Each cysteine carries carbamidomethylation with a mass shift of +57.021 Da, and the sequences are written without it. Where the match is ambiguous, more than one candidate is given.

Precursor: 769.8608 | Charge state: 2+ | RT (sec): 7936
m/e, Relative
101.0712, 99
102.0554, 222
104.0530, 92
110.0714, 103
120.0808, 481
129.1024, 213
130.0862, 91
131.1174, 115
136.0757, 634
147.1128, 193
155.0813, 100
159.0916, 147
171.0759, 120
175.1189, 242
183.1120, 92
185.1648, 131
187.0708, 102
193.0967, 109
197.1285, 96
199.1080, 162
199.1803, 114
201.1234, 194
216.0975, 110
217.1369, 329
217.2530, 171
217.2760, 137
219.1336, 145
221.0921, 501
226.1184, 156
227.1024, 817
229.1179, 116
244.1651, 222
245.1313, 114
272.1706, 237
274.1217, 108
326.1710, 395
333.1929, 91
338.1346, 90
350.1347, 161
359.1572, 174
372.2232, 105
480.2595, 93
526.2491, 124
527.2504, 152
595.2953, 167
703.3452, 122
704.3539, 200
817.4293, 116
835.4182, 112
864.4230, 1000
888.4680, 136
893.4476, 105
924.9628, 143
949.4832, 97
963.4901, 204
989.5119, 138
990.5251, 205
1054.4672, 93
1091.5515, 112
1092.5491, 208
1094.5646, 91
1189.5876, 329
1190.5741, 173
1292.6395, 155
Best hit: YGEPEVPESAFWK (confident)
Matched intensity: 41%; Cleavages seen: 7 of 12; Protein match: Ryanodine receptor 2 (RYR2, Q92736); Position in protein: 4470-4482; Protein's organism: Homo sapiens
Labelled peaks: 102.0554 = immonium E | 120.0808 = immonium F | 129.1024 = y1-H2O | 130.0862 = y1-NH3 | 136.0757 = immonium Y | 147.1128 = y1 | 159.0916 = immonium W | 193.0967 = a2 | 221.0921 = b2 | 326.1710 = PEV internal | 333.1929 = y2 | 350.1347 = b3 | 480.2595 = y3 | 595.2953 = y10++ | 864.4230 = y7 | 963.4901 = y8 | 1189.5876 = y10

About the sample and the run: The sample comes from Homo sapiens. Non-targeted proteomics of post-mortem brain tissue from Parkinson's disease patients with a GBA1 mutation, idiopathic Parkinson's disease patients and matched controls. The study asks how protein levels and pathways differ between these groups across five brain regions. Recorded for this sample: material: brain tissue; clinical group: control. Proteins were cut into peptides with trypsin. Data were collected with HCD fragmentation on Q Exactive HF.